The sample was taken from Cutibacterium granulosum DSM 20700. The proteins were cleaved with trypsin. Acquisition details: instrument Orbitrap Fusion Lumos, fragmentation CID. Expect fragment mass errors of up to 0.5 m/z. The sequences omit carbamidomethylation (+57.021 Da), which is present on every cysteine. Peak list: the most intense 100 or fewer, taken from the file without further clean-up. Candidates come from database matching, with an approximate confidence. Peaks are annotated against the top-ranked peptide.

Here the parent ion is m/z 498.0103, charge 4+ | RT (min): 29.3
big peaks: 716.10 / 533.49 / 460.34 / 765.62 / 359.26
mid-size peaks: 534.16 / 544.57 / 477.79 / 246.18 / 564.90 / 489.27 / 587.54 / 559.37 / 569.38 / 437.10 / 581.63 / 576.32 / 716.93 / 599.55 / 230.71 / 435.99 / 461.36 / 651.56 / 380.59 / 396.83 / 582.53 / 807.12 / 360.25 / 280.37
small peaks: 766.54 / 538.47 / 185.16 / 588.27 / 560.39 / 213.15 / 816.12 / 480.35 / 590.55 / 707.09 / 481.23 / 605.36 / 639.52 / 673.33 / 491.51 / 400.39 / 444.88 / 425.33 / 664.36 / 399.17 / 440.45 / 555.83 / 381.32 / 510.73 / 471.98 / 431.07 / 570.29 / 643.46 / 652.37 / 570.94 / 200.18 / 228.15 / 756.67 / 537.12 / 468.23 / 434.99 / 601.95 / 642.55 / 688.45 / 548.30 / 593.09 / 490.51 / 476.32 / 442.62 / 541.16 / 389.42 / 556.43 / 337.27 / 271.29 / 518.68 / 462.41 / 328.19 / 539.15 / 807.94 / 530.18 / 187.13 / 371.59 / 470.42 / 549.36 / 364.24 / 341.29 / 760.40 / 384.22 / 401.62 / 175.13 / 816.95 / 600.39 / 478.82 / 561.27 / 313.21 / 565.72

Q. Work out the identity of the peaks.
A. 175.13 (y1 +R), 246.18 (y2 +A), 359.26 (y3 +L), 460.34 (y4 +T), 230.71 (y4++), 559.37 (y5 +V), 280.37 (y5++), 688.45 (y6 +E), 599.55 (y11++), 364.24 (b3 +ILH), 664.36 (b7), 396.83 (b8++ +Q), 651.56 (b13++), 716.10 (b14++ +E), 477.79 (b14+++), 765.62 (b15++ +V), 544.57 (b16+++ +T), 807.12 (b16-H2O++), 360.25 (y3 M+1), 461.36 (y4 M+1), 560.39 (y5 M+1)

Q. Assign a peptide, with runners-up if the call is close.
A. ILHAGGDQSGHEVEVTLAR (confident)

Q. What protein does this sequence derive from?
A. L-aspartate oxidase (L860_05390, A0A9X5R379), residues 120 to 138.

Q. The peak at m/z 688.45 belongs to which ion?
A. The annotation at m/z 688.45 is y6, which stands for the last 6 residues (EVTLAR), charge 1+.

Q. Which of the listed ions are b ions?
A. b3, b7, b8, b13, b14, b15 and b16.